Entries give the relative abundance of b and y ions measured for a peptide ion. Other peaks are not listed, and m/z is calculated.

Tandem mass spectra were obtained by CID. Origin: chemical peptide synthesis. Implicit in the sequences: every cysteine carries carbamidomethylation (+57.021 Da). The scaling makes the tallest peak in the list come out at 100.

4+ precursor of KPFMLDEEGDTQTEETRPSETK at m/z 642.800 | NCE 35
789.8657  100 <y14(2+)>
495.7337  37 <b8(2+)>
703.8416  34 <y12(2+)>
589.2884  33 <y10(2+)>
761.3550  29 <y13(2+)>
854.3870  23 <y15(2+)>
581.7579  20 <b10(2+)>
653.3177  17 <y11(2+)>
732.3749  14 <b6>
732.6584  14 <y19(3+)>
861.4175  14 <b7>
632.2817  13 <b11(2+)>
617.3480  13 <b5>
469.5634  10 <y12(3+)>
990.4601  10 <b8>
431.2124  9 <b7(2+)>
504.2639  9 <b4>
524.2444  8 <b9(2+)>
569.9271  8 <y15(3+)>
526.9129  7 <y14(3+)>
696.3110  7 <b12(2+)>
538.7646  6 <y9(2+)>
918.9083  6 <y16(2+)>
409.7220  6 <y7(2+)>
474.2433  5 <y8(2+)>
248.1605  4 <y2>
612.9413  4 <y16(3+)>
688.9783  4 <y18(3+)>
808.0287  4 <b21(3+)>
976.4218  4 <y17(2+)>
507.9058  4 <y13(3+)>
366.6911  3 <b6(2+)>
561.2878  3 <y5>
226.1550  2 <b2>
1047.4816  2 <b9>
373.2234  2 <b3>
875.8774  2 <b15(2+)>
746.8348  2 <b13(2+)>
1162.5085  2 <b10>
309.1776  1 <b5(2+)>
359.1981  1 <y6(2+)>
359.5121  1 <y9(3+)>
818.4366  1 <y7>
435.8809  1 <y11(3+)>
1004.4518  1 <b17(2+)>
651.2836  1 <y17(3+)>
702.3212  1 <b18(3+)>
393.1947  1 <y10(3+)>
1096.4943  1 <b19(2+)>
1032.9639  1 <y18(2+)>
377.2031  1 <y3>
316.4979  1 <y8(3+)>
947.4792  1 <y8>
1076.5219  1 <y9>
1263.5562  1 <b11>
189.1052  1 <y3(2+)>
273.4837  1 <y7(3+)>
281.1476  1 <y5(2+)>
1098.4840  1 <y19(2+)>
1161.0155  1 <b20(2+)>
187.1153  1 <b3(2+)>

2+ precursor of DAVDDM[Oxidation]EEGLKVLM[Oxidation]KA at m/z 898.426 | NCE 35
840.9128  100 <y15(2+)>
755.8600  87 <y13(2+)>
875.5383  79 <y8>
705.4327  61 <y6>
1318.5831  61 <b12>
698.3466  59 <y12(2+)>
1091.4198  53 <b10>
805.3942  45 <y14(2+)>
640.8331  45 <y11(2+)>
853.9024  44 <b15(2+)>
577.3378  43 <y5>
1431.6672  39 <b13>
478.2694  36 <y4>
1004.5809  35 <y9>
365.1853  23 <y3>
1280.6588  23 <y11>
1578.7026  22 <b14>
792.2716  21 <b7>
921.3142  18 <b8>
1133.6234  17 <y10>
818.5168  17 <y7>
1219.5148  14 <b11>
1510.7128  13 <y13>
789.8549  11 <b14(2+)>
978.3357  10 <b9>
663.2290  10 <b6>
516.1936  9 <b5>
1395.6858  8 <y12>
659.7952  7 <b12(2+)>
716.3372  6 <b13(2+)>
567.3154  5 <y10(2+)>
610.2610  4 <b11(2+)>
401.1667  4 <b4>
286.1397  3 <b3>
502.7941  2 <y9(2+)>
1609.7811  1 <y14>
438.2728  1 <y8(2+)>

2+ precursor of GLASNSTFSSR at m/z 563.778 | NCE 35
478.7253  100 <y9(2+)>
885.4061  85 <y8>
684.3311  67 <y6>
496.2514  62 <y4>
956.4432  59 <y9>
349.1830  57 <y3>
798.3741  54 <y7>
597.2991  50 <y5>
443.2067  26 <y8(2+)>
443.2249  26 <b5>
242.1499  23 <b3>
778.3730  23 <b8>
329.1819  18 <b4>
262.1510  17 <y2>
530.2569  15 <b6>
171.1128  12 <b2>
631.3046  11 <b7>
952.4371  8 <b10>
175.1190  8 <y1>
535.2673  7 <y10(2+)>
865.4050  7 <b9>
299.1532  3 <y5(2+)>
342.6692  1 <y6(2+)>

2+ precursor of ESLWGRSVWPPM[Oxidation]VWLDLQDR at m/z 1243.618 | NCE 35
531.2885  100 <y4>
1101.5476  42 <b9>
1955.9473  40 <b16>
1385.6882  27 <y11>
1198.6003  11 <b10>
915.4683  11 <b8>
1191.5826  11 <y9>
729.3679  11 <b6>
1044.5472  10 <y8>
1571.7675  8 <y12>
646.3155  7 <y5>
945.4789  7 <y7>
1757.8679  6 <y14>
816.3999  6 <b7>
1079.0386  4 <y17(2+)>
1727.8363  4 <b14>
1135.5806  4 <y18(2+)>
1840.9203  3 <b15>
879.4376  3 <y14(2+)>
759.3995  3 <y6>
786.3874  3 <y12(2+)>
1670.8359  3 <y13>
1295.6531  3 <b11>
1541.7570  3 <b13>
985.9989  2 <y16(2+)>
920.9638  2 <b15(2+)>
978.4773  2 <b16(2+)>
418.2045  2 <y3>
1442.6885  2 <b12>
771.3821  2 <b13(2+)>
957.4882  1 <y15(2+)>
864.4218  1 <b14(2+)>
516.2453  1 <b4>
573.2667  1 <b5>
693.3477  1 <y11(2+)>
1970.9905  1 <y16>

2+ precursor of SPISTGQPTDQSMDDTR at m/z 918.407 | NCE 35
1165.4790  100 <y10>
671.3359  22 <b7>
1350.5591  18 <y12>
852.3516  14 <y7>
724.2930  11 <y6>
769.8230  10 <y14(2+)>
1538.6388  10 <y14>
984.4633  9 <b10>
1560.6482  9 <b15>
1451.6067  9 <y13>
967.3785  8 <y8>
826.3651  7 <y15(2+)>
874.8914  5 <y16(2+)>
276.1666  5 <y2>
637.2610  5 <y5>
1293.5376  4 <y11>
869.4363  4 <b9>
1112.5219  3 <b11>
506.2205  3 <y4>
1445.6213  3 <b14>
298.1761  3 <b3>
1068.4263  3 <y9>
391.1936  2 <y3>
726.3070  2 <y13(2+)>
385.2082  2 <b4>
675.7831  2 <y12(2+)>
543.2773  2 <b6>
1661.6959  2 <b16>
486.2558  2 <b5>
1330.5944  1 <b13>
583.2432  1 <y10(2+)>
1651.7228  1 <y15>
1199.5538  1 <b12>
768.3887  1 <b8>
484.1929  1 <y8(2+)>
647.2724  1 <y11(2+)>
1748.7755  1 <y16>